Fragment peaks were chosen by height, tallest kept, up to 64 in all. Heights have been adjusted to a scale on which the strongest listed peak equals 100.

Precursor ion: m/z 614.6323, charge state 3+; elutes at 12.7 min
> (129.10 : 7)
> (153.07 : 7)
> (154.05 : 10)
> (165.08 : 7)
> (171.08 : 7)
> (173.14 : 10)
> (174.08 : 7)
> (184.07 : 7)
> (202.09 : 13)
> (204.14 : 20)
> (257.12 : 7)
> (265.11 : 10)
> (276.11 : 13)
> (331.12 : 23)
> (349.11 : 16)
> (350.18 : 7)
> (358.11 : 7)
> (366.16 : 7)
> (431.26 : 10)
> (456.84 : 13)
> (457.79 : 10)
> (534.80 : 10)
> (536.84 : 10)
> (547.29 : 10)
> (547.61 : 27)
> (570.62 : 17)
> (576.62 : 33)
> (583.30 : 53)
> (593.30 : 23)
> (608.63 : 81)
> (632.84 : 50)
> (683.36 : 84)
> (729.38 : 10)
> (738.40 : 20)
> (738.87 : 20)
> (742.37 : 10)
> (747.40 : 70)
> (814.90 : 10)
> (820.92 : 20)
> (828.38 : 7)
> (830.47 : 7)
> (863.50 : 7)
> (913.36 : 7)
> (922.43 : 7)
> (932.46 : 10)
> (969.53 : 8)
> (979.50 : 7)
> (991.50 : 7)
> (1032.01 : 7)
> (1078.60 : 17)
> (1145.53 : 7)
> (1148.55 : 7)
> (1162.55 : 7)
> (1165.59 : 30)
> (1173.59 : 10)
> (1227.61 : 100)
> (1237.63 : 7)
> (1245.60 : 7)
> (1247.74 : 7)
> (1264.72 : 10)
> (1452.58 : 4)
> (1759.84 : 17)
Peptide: GGSM(ox)QTVSSQFRENLGK, 90%
Modified residues: oxidation on M4; Formula: C75H124N24O28S; Bond coverage: 8 of 16; Measured neutral mass: 1840.875 Da; Order not fixed by the main ion series: S8-E13, N14-L15, G16-K17
Peak annotations: y2 = 204.14 | y4 = 431.26 | y14^3 = 547.61 | y15^3 = 576.62 | y10^2 = 583.30 | precursor-CH4SO^3 = 593.30 | precursor-H2O^3 = 608.63 | y11^2 = 632.84 | y12^2 = 683.36 | y13-H2O^2 = 738.40 | y13-NH3^2 = 738.87 | y13^2 = 747.40 | y14^2 = 820.92 | y10-NH3 = 1148.55 | y10 = 1165.59

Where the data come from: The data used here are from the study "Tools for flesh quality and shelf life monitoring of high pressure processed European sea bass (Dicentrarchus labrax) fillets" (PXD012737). In terms of species, the sample is from Dicentrarchus labrax. Sample conditions: run type: pooled QC. Digestion protease: trypsin. The instrument was TripleTOF 5600.